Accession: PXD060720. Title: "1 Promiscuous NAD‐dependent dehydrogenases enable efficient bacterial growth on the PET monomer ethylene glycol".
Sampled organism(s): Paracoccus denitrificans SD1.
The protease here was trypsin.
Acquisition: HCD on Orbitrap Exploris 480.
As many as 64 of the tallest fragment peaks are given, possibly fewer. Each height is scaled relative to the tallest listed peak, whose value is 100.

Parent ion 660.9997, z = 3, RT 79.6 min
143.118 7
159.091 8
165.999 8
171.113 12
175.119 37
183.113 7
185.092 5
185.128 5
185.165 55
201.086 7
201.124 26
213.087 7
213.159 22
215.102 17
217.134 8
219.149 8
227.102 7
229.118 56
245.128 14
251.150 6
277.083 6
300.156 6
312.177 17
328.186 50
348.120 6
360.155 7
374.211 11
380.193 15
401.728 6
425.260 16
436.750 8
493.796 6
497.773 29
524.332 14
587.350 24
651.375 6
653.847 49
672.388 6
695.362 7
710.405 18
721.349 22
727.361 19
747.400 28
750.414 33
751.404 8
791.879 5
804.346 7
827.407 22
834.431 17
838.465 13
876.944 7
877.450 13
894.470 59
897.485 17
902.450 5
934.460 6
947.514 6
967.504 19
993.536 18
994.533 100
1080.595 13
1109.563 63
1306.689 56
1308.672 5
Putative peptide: IDVAEM(ox)PELEQWVLHR [99%]
Mods: oxidation on M6 | Calculated monoisotopic mass: 1979.9775 Da | Precursor mass error: -0.1 ppm | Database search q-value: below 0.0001 | Protein's organism: Paracoccus denitrificans | Neutral mass: 1979.977 Da | Order not shown by the fragments: P7-E8
Fragment assignments:
* 175.119 = y1
* 312.177 = y2
* 425.260 = y3
* 524.332 = y4
* 710.405 = y5
* 838.465 = y6
* 967.504 = y7
* 1080.595 = y8
* 1306.689 = y10
* 653.847 = y10++
* 727.361 = y11++
* 791.879 = y12++
* 827.407 = y13++
* 876.944 = y14++
* 934.460 = y15++
* 229.118 = b2
* 328.186 = b3
* 695.362 = y11-CH4SO++
* 902.450 = y15-CH4SO++
* 201.124 = a2
* 300.156 = internal-VAE
* 348.120 = internal-AEM(ox)
* 159.091 = imm. W
* 877.450 = y14++ iso1